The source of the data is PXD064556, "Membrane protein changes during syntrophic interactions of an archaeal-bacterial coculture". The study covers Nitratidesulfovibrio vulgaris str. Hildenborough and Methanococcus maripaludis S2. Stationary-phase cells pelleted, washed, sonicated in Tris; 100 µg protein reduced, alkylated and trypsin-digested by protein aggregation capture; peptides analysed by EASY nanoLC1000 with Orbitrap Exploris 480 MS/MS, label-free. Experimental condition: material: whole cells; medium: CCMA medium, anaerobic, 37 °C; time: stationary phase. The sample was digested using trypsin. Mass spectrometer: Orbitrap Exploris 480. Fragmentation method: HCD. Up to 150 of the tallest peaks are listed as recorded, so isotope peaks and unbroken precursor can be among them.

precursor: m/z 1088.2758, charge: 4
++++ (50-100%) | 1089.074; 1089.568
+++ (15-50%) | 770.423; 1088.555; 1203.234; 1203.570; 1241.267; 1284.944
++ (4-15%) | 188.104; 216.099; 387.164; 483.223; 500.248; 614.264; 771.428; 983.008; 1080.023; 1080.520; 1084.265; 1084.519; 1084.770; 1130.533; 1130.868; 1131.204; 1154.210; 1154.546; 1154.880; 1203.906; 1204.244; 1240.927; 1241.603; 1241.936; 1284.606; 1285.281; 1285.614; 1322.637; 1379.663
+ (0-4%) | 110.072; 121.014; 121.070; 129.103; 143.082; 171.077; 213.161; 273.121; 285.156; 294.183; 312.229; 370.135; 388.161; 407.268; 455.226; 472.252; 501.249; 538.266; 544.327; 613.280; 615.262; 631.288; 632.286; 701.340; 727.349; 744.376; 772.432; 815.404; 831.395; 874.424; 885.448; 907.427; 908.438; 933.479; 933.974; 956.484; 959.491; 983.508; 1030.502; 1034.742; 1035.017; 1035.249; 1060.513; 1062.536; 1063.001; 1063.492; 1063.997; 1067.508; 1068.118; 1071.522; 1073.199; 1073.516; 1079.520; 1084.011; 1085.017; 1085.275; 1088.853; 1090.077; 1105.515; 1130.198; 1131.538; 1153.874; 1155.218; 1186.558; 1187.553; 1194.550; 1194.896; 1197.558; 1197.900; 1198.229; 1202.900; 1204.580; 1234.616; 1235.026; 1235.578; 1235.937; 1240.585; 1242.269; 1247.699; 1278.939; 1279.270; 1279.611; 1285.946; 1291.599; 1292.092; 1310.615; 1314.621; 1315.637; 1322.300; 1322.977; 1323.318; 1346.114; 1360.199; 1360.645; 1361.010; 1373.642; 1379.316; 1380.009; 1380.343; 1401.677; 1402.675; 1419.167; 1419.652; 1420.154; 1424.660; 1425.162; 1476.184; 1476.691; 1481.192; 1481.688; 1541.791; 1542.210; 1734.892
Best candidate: NTGNLMLFAGDQKIEHLNNDFYGENISKDDADPEHLFK
Estimated confidence: high, 99%
Modified residues: none | Molecular formula: C191H285N51O64S | Theoretical neutral mass: 4349.0335 Da | Precursor mass error: +9.3 ppm | Bonds covered: 19 of 37 | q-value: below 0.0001 | Protein match: fructose-bisphosphate aldolase (MMP0293, Q6M0H7) | Residues: 34-71 | Organism: Methanococcus maripaludis | Measured neutral mass: 4349.074 Da | Order taken from the database: N1-T2, G10-D20, F21-I26, P33-E34, F37-K38
Ions assigned: 110.072: Imm-H, 129.103: y1-18, 188.104: a2, 216.099: b2, 273.121: b3, 285.156: GNL internal, 294.183: y2, 370.135: b4-17, 387.164: b4, 407.268: y3, 472.252: a5, 483.223: b5-17, 500.248: b5, 501.249: b5 13C, 544.327: y4, 613.280: b6-18, 614.264: b6-17, 615.262: b6-17 13C, 631.288: b6, 632.286: b6 13C, 701.340: y12(2+), 727.349: b7-17, 744.376: b7, 770.423: y6, 771.428: y6 13C, 772.432: y6 13C2, 874.424: b8-17, 885.448: y7, 933.479: b17-17(2+), 933.974: b17-17(2+) 13C, 956.484: y8, 1063.001: y18(2+), 1071.522: y9, 1084.011: p-17(4+), 1084.265: p-17(4+) 13C, 1084.519: p-17(4+) 13C2, 1084.770: p-17(4+) 13C3, 1130.198: y29(3+), 1130.533: y29(3+) 13C, 1130.868: y29(3+) 13C2, 1131.204: y29(3+) 13C3, 1153.874: y30(3+), 1154.210: y30(3+) 13C, 1154.546: y30(3+) 13C2, 1154.880: y30(3+) 13C3, 1186.558: y10, 1187.553: y10 13C, 1202.900: y31(3+), 1240.585: y32(3+), 1314.621: y11, 1373.642: b13-17, 1401.677: y12, 1402.675: y12 13C